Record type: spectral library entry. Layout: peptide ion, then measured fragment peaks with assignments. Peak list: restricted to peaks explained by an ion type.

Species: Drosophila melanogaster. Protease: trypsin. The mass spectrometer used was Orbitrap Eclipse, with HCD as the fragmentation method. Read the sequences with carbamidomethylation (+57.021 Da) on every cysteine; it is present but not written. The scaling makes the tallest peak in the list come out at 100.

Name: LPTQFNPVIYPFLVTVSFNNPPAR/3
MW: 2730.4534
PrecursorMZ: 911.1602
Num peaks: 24
175.119 16 y1
201.123 12 VT internal
217.133 21 PF-CO internal
245.128 26 PF internal
311.171 11 NPV internal
343.209 9 y3
358.212 23 PFL internal
408.192 9 YPF internal
423.233 13 y4-NH3
440.260 55 y4
521.274 14 IYPF internal
668.348 19 y6
701.359 24 b6
815.414 38 y7
880.447 9 b8-NH3
897.480 39 b8
902.446 100 y8
1001.514 33 y9
1010.563 71 b9
1102.560 62 y10
1173.625 52 b10
1201.628 40 y11
1314.714 11 y12
1417.751 22 b12
Reliability: 98%

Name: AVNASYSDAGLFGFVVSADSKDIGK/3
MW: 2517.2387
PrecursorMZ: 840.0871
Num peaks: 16
171.113 60 b2
204.134 37 y2
240.134 30 VSA-H2O internal
242.150 40 AGL internal
258.145 43 VSA internal
285.156 90 b3
356.193 36 b4
647.372 44 y6
833.434 32 y8
920.466 100 y9
948.475 41 y19-NH3 2+
1019.535 100 y10
1118.600 58 y11
1322.691 84 y13
1469.760 68 y14
1470.766 71 y14 iso1
Reliability: 99%

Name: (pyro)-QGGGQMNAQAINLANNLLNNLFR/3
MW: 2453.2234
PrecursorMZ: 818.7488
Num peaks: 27
175.119 22 y1
186.087 21 GQ internal
200.139 32 IN-CO internal
228.134 34 IN internal
229.092 18 NN internal
243.109 22 GGQ internal
255.109 21 a4
261.161 14 LF internal
283.103 23 b4
299.171 19 AIN internal
300.130 29 ANN internal
411.162 100 b5
542.203 39 b6
549.312 15 y4
656.244 12 b7
663.356 58 y5
727.282 47 b8
776.440 95 y6
889.524 28 y7
926.372 38 b10
1003.562 30 y8
1100.585 34 y9-NH3
1117.607 85 y9
1171.620 16 y10-NH3
1188.646 67 y10
1301.738 19 y11
1415.782 17 y12
Reliability: 99%